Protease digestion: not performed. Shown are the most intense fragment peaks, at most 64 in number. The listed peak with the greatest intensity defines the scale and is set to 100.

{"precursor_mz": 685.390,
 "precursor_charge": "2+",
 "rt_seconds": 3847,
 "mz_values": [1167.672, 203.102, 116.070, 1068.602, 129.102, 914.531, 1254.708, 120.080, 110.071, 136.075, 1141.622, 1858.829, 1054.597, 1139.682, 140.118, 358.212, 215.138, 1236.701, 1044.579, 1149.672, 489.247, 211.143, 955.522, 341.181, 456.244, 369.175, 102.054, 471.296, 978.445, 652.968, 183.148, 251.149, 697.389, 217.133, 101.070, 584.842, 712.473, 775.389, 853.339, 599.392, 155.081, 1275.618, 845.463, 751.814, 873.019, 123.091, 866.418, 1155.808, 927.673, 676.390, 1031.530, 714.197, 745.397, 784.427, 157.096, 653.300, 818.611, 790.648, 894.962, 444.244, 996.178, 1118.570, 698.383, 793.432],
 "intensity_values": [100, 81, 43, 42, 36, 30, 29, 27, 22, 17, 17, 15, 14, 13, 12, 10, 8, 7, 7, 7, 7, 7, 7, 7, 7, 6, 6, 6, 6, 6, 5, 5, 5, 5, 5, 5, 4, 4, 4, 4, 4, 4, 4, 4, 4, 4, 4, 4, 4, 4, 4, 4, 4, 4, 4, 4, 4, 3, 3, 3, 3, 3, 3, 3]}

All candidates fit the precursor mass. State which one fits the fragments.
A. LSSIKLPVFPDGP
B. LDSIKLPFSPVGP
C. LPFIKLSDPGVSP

The answer is C.

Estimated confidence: 0.99
Peaks accounted for: {"116.070": "y1", "120.080": "immonium F", "129.102": "internal GV-CO", "155.081": "internal PG", "157.096": "internal GV", "183.148": "a2", "203.102": "y2", "211.143": "b2", "341.181": "y4-H2O", "358.212": "b3", "369.175": "internal DPGV", "444.244": "internal KLSD", "456.244": "y5", "471.296": "b4", "599.392": "b5", "712.473": "b6", "914.531": "b8", "1068.602": "b10", "1139.682": "a11", "1141.622": "y11-H2O", "1149.672": "b11-H2O", "1167.672": "b11", "1236.701": "b12-H2O", "1254.708": "b12"}